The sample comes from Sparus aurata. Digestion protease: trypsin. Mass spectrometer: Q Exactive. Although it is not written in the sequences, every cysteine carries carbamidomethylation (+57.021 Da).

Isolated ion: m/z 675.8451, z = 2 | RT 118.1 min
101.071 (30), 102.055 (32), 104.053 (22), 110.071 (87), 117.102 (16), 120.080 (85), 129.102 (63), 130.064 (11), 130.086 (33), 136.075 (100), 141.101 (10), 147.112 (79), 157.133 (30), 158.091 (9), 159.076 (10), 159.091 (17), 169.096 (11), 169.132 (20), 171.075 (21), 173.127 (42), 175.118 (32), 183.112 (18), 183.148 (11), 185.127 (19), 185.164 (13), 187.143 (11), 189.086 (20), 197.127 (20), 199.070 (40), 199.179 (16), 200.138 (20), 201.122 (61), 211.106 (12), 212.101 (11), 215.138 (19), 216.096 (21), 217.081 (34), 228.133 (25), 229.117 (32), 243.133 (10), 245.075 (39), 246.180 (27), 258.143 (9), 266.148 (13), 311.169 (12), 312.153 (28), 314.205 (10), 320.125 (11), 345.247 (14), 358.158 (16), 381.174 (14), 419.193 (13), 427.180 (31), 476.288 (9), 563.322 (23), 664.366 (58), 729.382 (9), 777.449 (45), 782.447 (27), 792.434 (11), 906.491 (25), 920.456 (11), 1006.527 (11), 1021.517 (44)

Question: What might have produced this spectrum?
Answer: ESLDELTSMVVK - high, 99%

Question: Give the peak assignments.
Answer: 147.112 (y1), 129.102 (y1-H2O), 664.366 (y6), 777.449 (y7), 1021.517 (y9), 199.070 (b2-H2O), 217.081 (b2), 130.086 (y1-NH3), 102.055 (a1), 427.180 (b4-H2O), 312.153 (b3-H2O), 246.180 (y2), 906.491 (y8), 563.322 (y5), 104.053 (imm(M)), 189.086 (a2), 358.158 (int LDE), 345.247 (y3), 419.193 (int TSMV), 320.125 (int TSM), 476.288 (y4)

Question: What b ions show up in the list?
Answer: b2.